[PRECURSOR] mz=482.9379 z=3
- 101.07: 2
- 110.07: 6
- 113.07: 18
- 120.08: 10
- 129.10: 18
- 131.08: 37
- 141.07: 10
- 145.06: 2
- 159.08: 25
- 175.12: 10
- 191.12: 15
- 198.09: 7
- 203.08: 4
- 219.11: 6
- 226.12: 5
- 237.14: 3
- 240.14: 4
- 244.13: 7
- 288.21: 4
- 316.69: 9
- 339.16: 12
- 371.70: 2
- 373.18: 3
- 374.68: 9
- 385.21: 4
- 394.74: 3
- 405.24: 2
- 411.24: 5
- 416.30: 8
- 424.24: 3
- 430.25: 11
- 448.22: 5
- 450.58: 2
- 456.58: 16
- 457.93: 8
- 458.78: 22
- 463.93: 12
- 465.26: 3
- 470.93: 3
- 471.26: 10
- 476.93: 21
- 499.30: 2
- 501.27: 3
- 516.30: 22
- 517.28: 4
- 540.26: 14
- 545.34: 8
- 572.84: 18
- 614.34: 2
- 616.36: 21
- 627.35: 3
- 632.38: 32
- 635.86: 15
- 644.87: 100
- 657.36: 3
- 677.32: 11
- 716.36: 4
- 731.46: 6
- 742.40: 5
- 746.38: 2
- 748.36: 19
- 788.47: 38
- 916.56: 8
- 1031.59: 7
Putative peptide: GTGSLDKGVSEKLR
Estimated confidence: near certain
Next best: none
Precursor mass error: +5.6 ppm
Share of listed intensity explained: 65%
Source protein: Membrane af1562 transmembrane (DEACI_0571, A0A8S0WE83)
Location: 22-35
Taxon: Acididesulfobacillus acetoxydans
Neutral mass: 1445.792 Da
Residues the ladder does not order: none
Peak labels: y1 = 175.12 | y2 = 288.21 | y3 = 416.30 | y4 = 545.34 | y5 = 632.38 | y5^2 = 316.69 | y7 = 788.47 | y7^2 = 394.74 | y8 = 916.56 | y8^2 = 458.78 | y9 = 1031.59 | y9^2 = 516.30 | y10^2 = 572.84 | y11^2 = 616.36 | y11^3 = 411.24 | y12^2 = 644.87 | y12^3 = 430.25 | y13^3 = 463.93 | b2 = 159.08 | b8 = 716.36 | y12-H2O^2 = 635.86 | b2-H2O = 141.07 | b3-H2O = 198.09 | a2 = 131.08 | p-H2O^3 = 476.93 | internal GS = 145.06 | internal DK = 244.13 | internal GSLD = 373.18

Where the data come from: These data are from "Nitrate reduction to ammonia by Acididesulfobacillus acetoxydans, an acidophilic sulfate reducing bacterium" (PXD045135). The sample was obtained from Acididesulfobacillus acetoxydans. The sample: strain: DSM 29876; material: cells; medium: anoxic basal medium with glycerol and yeast extract; time: mid-exponential phase; treatment: sulfate as electron acceptor (20 mM sulfate). The proteins were cleaved with trypsin. Acquisition details: instrument Orbitrap Exploris 480, fragmentation HCD.